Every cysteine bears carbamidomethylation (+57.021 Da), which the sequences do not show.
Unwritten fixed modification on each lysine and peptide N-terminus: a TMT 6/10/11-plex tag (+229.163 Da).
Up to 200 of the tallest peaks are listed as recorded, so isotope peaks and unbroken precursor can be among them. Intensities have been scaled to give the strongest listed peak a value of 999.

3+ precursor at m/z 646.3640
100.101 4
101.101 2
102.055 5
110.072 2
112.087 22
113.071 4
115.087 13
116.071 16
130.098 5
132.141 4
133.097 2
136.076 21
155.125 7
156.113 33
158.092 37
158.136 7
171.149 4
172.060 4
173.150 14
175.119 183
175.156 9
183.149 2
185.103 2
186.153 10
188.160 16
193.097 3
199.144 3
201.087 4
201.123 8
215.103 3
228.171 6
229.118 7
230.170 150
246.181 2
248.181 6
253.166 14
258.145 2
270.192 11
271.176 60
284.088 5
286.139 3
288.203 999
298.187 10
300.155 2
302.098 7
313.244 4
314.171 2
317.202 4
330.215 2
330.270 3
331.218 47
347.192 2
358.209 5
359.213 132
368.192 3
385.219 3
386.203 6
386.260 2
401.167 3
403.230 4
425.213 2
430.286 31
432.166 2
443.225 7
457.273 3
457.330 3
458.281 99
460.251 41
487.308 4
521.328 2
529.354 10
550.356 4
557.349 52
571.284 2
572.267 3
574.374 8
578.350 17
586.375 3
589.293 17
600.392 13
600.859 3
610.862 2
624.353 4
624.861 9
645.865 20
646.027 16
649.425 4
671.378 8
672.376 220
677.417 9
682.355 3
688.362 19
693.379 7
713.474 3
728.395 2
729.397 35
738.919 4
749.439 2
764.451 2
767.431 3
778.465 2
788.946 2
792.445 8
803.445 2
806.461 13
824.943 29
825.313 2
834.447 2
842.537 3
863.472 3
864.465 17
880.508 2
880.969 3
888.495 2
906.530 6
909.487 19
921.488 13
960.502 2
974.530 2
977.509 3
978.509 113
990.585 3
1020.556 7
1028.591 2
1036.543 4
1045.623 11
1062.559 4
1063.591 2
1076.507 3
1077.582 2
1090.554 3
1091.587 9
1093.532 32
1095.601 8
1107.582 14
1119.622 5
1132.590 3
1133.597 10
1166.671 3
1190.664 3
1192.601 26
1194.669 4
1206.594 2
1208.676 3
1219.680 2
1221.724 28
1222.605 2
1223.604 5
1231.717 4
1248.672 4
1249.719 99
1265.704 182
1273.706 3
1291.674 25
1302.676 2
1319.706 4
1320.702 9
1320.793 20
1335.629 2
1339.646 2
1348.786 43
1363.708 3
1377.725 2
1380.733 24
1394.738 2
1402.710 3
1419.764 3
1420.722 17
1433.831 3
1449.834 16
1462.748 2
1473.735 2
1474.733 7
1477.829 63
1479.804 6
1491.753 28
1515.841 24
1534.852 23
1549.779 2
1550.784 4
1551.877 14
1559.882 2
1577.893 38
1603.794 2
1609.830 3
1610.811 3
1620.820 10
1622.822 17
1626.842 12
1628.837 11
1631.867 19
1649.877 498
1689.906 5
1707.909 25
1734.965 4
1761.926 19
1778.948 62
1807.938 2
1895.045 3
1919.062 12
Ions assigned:
288.20	y_2
1649.88	b_11
672.38	b_4
175.12	y_1
1265.70	y_9
230.17	whole tag
359.21	b_1
1249.72	b_7
458.28	b_2
1477.83	b_9
271.18	y_2-17
557.35	b_3
331.22	a_1
1348.79	b_8
460.25	y_4
158.09	y_1-17
729.40	b_5
430.29	a_2
1221.72	a_7
1380.73	y_10
1534.85	b_10
112.09	immonium R-17
136.08	immonium Y
1320.79	a_8
688.36	y_6
1631.87	b_11-18
578.35	int. GYK
589.29	y_5
1449.83	a_9
270.19	y_2-18
1045.62	y_7
529.35	a_3
677.42	int. GYKV
201.12	int. VE-28
229.12	int. VE
443.23	y_4-17
302.10	int. EGD
693.38	int. DGYK
386.20	y_3-17
1479.80	y_11
102.06	immonium E
284.09	int. EGD-18
1231.72	b_7-18
1248.67	y_9-17
403.23	y_3
624.35	y_9-18^2+
171.15	int. VV-28
1190.66	y_8-18
572.27	y_5-17
1208.68	y_8
401.17	int. VEGD
682.36	y_10-17^2+
385.22	y_3-18
1363.71	y_10-17
286.14	int. VEG
457.33	int. KV
586.38	int. KVE
215.10	int. VD
199.14	int. VV
571.28	y_5-18
1028.59	y_7-17
521.33	int. YK
314.17	int. VVD
749.44	int. YKVE
Sequences that fit:
1. EVVDGYKVEGDLR (0.99)
Modifications: only the fixed ones; Molecular formula: C80[13C]8H143N19[15N]2O27; Calculated monoisotopic mass: 1936.0671 Da; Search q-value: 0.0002; Organism: Staphylococcus aureus; Measured neutral mass: 1936.070 Da

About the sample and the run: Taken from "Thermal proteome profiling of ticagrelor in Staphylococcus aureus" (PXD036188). This sample is of Staphylococcus aureus origin. Sample conditions: tmt mix: ticagrelor doses and temperatures (2D thermal proteome profiling). Digest: trypsin. Data were collected on Q Exactive.